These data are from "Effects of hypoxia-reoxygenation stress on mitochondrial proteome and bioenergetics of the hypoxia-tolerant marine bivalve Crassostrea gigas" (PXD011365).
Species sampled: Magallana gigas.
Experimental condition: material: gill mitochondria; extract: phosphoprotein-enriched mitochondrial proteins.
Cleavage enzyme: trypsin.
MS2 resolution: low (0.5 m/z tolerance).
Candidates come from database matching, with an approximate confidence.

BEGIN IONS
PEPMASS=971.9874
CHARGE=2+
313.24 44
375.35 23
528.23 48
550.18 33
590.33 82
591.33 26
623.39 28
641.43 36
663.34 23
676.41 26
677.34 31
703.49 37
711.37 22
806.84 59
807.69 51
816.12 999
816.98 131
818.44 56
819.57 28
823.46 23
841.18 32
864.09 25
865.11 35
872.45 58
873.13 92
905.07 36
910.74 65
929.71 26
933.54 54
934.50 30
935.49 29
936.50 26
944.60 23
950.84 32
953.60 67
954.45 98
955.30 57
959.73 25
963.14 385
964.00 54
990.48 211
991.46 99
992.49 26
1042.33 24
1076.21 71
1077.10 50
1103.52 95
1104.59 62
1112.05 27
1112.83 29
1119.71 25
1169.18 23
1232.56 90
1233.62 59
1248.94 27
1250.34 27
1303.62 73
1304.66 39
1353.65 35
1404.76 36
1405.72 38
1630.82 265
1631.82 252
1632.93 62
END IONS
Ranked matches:
1. QAIPETAELGDDISQLSR: 99%
Modifications: none | Formula: C81H135N23O32 | Calculated mass: 1941.9643 Da | Precursor mass error: -2.1 ppm | Backbone bonds with an ion: 12 of 17 | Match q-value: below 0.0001 | Observed mass: 1941.960 Da
Fragment annotation:
b3 313.24
y3 375.35
y5 590.33
y5 M+1 591.33
b6-NH3 623.39
y6 703.49
b7 711.37
y15^2 816.12
y7 818.44
y7 M+1 819.57
b8-NH3 823.46
y16^2 872.45
y8 933.54
y8 M+1 934.50
b9 953.60
precursor-H2O^2 963.14
y9 990.48
y9 M+1 991.46
y10 1103.52
y10 M+1 1104.59
y11 1232.56
y11 M+1 1233.62
y12 1303.62
y12 M+1 1304.66
b13 1353.65
y13 1404.76
y13 M+1 1405.72
y15 1630.82
y15 M+1 1631.82